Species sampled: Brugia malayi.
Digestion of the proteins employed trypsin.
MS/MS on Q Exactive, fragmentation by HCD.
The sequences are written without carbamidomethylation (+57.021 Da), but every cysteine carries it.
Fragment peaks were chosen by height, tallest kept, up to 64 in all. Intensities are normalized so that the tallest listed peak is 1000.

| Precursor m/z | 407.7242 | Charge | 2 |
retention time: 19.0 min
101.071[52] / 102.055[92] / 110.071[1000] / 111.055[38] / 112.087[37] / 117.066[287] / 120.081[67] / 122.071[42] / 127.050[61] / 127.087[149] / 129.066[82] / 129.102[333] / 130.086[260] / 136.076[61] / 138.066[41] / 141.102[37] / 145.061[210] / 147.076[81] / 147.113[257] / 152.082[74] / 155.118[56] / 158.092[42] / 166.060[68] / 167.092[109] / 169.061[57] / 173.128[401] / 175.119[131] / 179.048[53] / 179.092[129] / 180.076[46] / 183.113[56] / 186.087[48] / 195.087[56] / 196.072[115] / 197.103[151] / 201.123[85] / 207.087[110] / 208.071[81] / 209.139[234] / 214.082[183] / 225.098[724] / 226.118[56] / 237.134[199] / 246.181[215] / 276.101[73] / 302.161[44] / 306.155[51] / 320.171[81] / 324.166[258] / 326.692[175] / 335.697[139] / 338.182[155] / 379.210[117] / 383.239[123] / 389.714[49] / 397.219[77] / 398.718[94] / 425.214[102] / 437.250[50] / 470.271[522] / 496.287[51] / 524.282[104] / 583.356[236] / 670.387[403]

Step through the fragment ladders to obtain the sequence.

With a charge of 2+, the precursor at m/z 407.7242 amounts to 813.434 Da as a neutral molecule.

y ions, from the C-terminus, starting at water plus a proton (19.018):
y1 147.113: +128.095 = K
y2 246.181: +99.068 = V
y3 383.239: +137.058 = H
y4 470.271: +87.032 = S
y5 583.356: +113.085 = L/I
y6 670.387: +87.031 = S
Beyond the last y ion, up to the whole peptide (MH+): 144.05 = a mass that would fit G + S

Result: [144.05]SLSHVK, incomplete where a mass is shown. Mass does not tell L from I, so L stands for either.

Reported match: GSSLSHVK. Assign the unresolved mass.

GS weighs 144.053, for the gap of 144.05.
Total: 813.434 Da calculated, 813.434 Da from the precursor.

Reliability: confident, 99%
Fragment matches: H immonium (110.071) | int. SH (225.098) | y4 (470.271) | y6 (670.387) | int. SL-CO (173.128) | y1-H2O (129.102) | a2 (117.066) | y1-NH3 (130.086) | int. SHV (324.166) | y1 (147.113) | y5 (583.356) | int. HV-CO (209.139) | y2 (246.181) | b2 (145.061) | int. HV (237.134) | b3-H2O (214.082) | y6-H2O^2 (326.692) | int. LSH (338.182) | int. SH-CO (197.103) | y6^2 (335.697) | y3 (383.239) | y7^2 (379.210) | int. SH-H2O (207.087) | int. SLSH (425.214) | prec-H2O^2 (398.718) | int. SL (201.123) | int. LSH-H2O (320.171) | b2-H2O (127.050) | int. SL-H2O (183.113) | int. SHV-H2O (306.155) | int. LSHV (437.250)